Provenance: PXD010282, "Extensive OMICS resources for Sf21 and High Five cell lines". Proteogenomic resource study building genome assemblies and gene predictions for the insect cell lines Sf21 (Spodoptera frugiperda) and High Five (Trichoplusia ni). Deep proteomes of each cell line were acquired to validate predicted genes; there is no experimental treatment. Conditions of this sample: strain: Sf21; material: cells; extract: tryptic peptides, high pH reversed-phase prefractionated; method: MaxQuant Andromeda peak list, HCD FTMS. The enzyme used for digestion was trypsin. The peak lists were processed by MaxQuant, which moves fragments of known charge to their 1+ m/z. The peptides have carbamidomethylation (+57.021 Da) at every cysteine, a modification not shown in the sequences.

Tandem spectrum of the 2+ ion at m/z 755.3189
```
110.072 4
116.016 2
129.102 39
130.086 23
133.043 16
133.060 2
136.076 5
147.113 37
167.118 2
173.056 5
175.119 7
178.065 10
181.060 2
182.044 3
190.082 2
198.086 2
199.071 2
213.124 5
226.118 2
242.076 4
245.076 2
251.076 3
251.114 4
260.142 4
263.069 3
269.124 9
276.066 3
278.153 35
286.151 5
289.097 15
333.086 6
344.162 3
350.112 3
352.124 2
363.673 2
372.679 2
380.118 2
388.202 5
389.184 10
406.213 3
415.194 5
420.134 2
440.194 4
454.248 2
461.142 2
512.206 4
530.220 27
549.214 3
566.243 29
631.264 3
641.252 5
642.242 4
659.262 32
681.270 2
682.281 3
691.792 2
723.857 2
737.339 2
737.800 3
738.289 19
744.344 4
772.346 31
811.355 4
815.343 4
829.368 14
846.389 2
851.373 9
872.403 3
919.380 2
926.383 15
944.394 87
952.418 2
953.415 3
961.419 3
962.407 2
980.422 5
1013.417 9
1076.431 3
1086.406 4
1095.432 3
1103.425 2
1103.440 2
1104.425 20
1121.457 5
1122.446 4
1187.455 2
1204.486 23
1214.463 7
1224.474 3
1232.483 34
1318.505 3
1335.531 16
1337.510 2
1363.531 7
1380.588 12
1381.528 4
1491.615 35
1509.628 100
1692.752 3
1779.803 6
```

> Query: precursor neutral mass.
It is 1508.623 Da, since (m/z − 1.00728) × 2 gives that value.

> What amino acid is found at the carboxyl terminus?
Lysine, K.

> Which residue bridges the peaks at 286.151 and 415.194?
The residue matching the gap of 129.043 is glutamate (E), residue mass 129.043.

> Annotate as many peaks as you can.
parent 1509.628
b8 944.394
y1-H2O 129.102
y1 147.113
y2 278.153
b10 1232.483
b5 659.262
b6 772.346
y4 566.243
b4 530.220
a10 1204.486
y1-NH3 130.086
b9 1104.425
y6 738.289
a11 1335.531
imm C(cam) 133.043
b8-H2O 926.383
int. CQ 289.097
b7 829.368
y11 1380.588
y3-NH3 389.184
y7 851.373
b2-NH3 269.124
b11 1363.531
b10-H2O 1214.463
int. GDC 333.086
b2 286.151
b5-H2O 641.252
y8 980.422
y3-H2O 388.202
int. GD 173.056
b3 415.194
b7-H2O 811.355
b9-H2O 1086.406
b4-H2O 512.206
y2-H2O 260.142
b5-NH3 642.242
y3 406.213
a5 631.264
y11-NH3²⁺ 682.281
int. DC 276.066
a9 1076.431
y4-NH3 549.214
y5 681.270
int. CQM 420.134
int. GDCQ 461.142
y8-H2O 962.407
int. ED 245.076

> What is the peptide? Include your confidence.
EREDEIGDCQMK
Chance of being right: 0.99
Runners-up: nothing close

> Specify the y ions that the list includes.
y1, y2, y3, y4, y5, y6, y7, y8 and y11.

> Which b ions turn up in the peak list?
b2, b3, b4, b5, b6, b7, b8, b9, b10 and b11.

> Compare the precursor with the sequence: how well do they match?
By calculation the m/z is 755.3190, which means an error of -0.2 ppm.

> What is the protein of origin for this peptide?
Protein lava lamp-like (LOC118263635, A0A9R0CWJ0, Spodoptera frugiperda), residues 964 to 975 (shared; other genes: 1).